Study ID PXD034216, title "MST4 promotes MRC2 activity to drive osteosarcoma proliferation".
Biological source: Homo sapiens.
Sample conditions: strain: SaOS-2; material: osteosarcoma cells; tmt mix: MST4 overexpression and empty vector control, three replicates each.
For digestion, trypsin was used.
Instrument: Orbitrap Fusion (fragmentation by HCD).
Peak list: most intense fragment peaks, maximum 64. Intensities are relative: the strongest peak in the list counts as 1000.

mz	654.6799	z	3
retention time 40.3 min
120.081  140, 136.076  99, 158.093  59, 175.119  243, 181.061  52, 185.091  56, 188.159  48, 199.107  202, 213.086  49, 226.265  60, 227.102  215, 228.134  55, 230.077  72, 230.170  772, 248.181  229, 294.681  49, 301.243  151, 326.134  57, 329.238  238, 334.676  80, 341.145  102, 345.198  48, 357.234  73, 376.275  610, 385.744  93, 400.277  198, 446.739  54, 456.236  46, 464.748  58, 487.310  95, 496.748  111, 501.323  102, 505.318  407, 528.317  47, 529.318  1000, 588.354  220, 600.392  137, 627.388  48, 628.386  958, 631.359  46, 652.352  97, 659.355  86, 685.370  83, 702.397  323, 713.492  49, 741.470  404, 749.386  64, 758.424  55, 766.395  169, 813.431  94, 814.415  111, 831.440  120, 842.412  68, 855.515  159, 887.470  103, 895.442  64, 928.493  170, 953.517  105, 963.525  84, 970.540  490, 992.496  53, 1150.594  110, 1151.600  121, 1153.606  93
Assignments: 376.275: y1 | 505.318: y2 | 652.352: y3 | 766.395: y4 | 895.442: y5 | 992.496: y6 | 496.748: y6²⁺ | 329.238: b1 | 400.277: b2 | 529.318: b3 | 628.386: b4 | 741.470: b5 | 855.515: b6 | 970.540: b7 | 487.310: y2-H2O | 588.354: y3-CH4SO | 702.397: y4-CH4SO | 831.440: y5-CH4SO | 928.493: y6-CH4SO | 464.748: y6-CH4SO²⁺ | 953.517: b7-NH3 | 301.243: a1 | 501.323: a3 | 600.392: a4 | 185.091: internal DP-CO | 199.107: internal PE-CO | 213.086: internal DP | 227.102: internal PE | 228.134: internal LN | 230.077: internal ND | 341.145: internal PEN | 230.170: cleaved tag
Candidate sequences:
  [TMT6plex]-VAEVLNDPENM[Oxidation]EK[TMT6plex]	99%
Mods: a TMT 6/10/11-plex tag on the N-terminus, oxidation on M11 and a TMT 6/10/11-plex tag on K13
Elemental formula: C78[13C]8H142N18[15N]2O29S
Monoisotopic mass: 1961.0181 Da
Precursor error: -0.1 ppm
Share of listed intensity explained: 75%
Backbone bonds with an ion: 12 of 12
From protein: Kinesin light chain 1 (KLC1, Q07866)
Organism: Homo sapiens
Observed mass: 1961.018 Da